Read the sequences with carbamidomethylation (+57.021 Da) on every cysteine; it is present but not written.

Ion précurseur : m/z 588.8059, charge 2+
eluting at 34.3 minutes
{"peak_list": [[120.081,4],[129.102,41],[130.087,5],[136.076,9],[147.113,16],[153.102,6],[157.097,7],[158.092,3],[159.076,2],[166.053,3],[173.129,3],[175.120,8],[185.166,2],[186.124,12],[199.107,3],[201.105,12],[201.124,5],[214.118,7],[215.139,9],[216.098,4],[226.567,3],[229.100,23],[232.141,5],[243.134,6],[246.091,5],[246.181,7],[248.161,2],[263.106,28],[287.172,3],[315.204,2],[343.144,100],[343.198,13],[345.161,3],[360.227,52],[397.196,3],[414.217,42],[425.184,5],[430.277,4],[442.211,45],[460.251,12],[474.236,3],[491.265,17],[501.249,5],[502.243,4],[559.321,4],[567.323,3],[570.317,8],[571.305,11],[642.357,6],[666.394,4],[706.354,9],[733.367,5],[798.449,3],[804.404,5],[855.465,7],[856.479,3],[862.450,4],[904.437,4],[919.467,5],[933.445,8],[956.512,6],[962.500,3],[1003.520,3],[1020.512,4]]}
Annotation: 175.120 y1, 430.277 y4, 559.321 y5, 706.354 y6, 862.450 y8, 919.467 y9, 1020.512 y10, 157.097 b2, 158.092 y1-NH3, 642.357 y6-CH4SO, 798.449 y8-CH4SO, 855.465 y9-CH4SO, 956.512 y10-CH4SO, 502.243 y10-NH3²⁺, 129.102 a2
Top candidate: GVTGGVM[+15.9949]EAALR (0.85)
PTMs: oxidation on M7 | Formula: C48H85N15O17S | Calculated mass: 1175.5969 Da | Precursor mass error: +0.3 ppm | Matched intensity: 17% | Precursor neutral mass: 1175.597 Da

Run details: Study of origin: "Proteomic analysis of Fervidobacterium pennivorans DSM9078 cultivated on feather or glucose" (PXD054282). The specimen is from Fervidobacterium pennivorans DSM 9078. Sample details: strain: DSM 9078; genome: CP003260. Peptides were produced with trypsin as the protease. Spectra were acquired on Orbitrap Exploris 480.